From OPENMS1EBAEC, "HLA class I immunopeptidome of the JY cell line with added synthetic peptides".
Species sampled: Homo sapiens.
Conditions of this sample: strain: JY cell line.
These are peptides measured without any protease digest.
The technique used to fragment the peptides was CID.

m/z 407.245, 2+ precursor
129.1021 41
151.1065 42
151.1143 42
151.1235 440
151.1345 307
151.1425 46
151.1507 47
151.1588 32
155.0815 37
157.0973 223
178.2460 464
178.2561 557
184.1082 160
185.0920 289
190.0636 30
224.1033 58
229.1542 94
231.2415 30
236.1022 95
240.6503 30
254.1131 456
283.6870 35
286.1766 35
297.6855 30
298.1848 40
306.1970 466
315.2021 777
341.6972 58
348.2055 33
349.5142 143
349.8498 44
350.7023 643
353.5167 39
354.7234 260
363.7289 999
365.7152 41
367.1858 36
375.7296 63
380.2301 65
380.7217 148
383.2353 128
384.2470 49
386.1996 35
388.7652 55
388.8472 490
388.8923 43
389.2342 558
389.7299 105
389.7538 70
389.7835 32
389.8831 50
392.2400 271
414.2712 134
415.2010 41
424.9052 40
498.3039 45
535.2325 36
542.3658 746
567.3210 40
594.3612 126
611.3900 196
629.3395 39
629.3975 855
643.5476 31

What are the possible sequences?
SPSKKGPL
Confidence: probable, 85%
Other contenders: SPSKKGPI (outside chance, 15%)

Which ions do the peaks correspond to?
229.1542 y2 | 286.1766 y3 | 414.2712 y4 | 542.3658 y5 | 629.3975 y6 | 315.2021 y6^2 | 363.7289 y7^2 | 185.0920 b2 | 341.6972 b7^2 | 611.3900 y6-H2O | 306.1970 y6-H2O^2 | 354.7234 y7-H2O^2 | 254.1131 b3-H2O | 567.3210 b6-H2O | 157.0973 a2 | 155.0815 int(GP) | 498.3039 int(PSKKG)

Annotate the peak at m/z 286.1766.
The annotation at m/z 286.1766 is y3, which stands for the last 3 residues (GPL), charge 1+.

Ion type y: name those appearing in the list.
y2, y3, y4, y5, y6 and y7.

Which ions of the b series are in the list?
b2 and b7.